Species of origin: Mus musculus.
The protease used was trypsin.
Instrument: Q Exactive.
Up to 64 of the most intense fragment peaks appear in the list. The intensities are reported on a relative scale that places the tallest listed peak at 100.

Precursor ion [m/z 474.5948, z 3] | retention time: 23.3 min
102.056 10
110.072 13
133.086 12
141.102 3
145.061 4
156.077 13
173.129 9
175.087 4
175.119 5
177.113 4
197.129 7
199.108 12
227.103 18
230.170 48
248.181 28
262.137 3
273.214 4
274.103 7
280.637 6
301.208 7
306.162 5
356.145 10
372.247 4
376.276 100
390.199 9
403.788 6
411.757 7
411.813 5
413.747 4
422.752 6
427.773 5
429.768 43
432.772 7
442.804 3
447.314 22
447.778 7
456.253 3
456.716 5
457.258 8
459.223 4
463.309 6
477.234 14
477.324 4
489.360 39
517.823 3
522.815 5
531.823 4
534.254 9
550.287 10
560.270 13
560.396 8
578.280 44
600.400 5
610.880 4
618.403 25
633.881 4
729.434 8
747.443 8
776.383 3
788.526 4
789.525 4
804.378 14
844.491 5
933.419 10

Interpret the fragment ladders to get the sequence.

The precursor has m/z 474.5948 and charge 3+, which gives a neutral mass of 1420.763 Da.

Take water plus a proton (19.018) as the start and read the y series from the C-terminus:
y1 376.276: +357.258 = K(+229.16)
y2 489.360: +113.084 = L/I
y3 618.403: +129.043 = E
y4 747.443: +129.040 = E
y5 844.491: +97.048 = P
Between the last y ion and the whole peptide (MH+): 577.28 = residues left unassigned

Stepping through the b ions from the N-terminus, beginning from a proton (1.007):
b1 390.199: +389.192 = C(+57.02) with the terminal +229.16
b2 477.234: +87.035 = S
b3 578.280: +101.046 = T
b5 804.378: +226.098 = a gap that fits E + P (order open)
b6 933.419: +129.041 = E
What remains between the final b ion and the whole peptide (MH+, less water)? 470.34 = a gap that fits K(+229.16) + L/I (order open)

Matched peptide: [+229.1629]-C[+57.0215]STPEEIK[+229.1629]. Calculated mass: 1420.764 Da. Telling L from I takes more than these masses.

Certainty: confident
Fragment assignments: 376.276 [y1], 230.170 [intact tag], 578.280 [b3], 489.360 [y2], 618.403 [y3], 227.103 [PE internal], 477.234 [b2], 804.378 [b5], 560.270 [b3-H2O], 199.108 [TP internal], 550.287 [a3], 356.145 [PEE internal], 102.056 [imm. E], 933.419 [b6], 390.199 [b1], 747.443 [y4], 729.434 [y4-H2O], 422.752 [y5 2+], 844.491 [y5], 413.747 [y5-H2O 2+], 459.223 [b2-H2O], 776.383 [a5]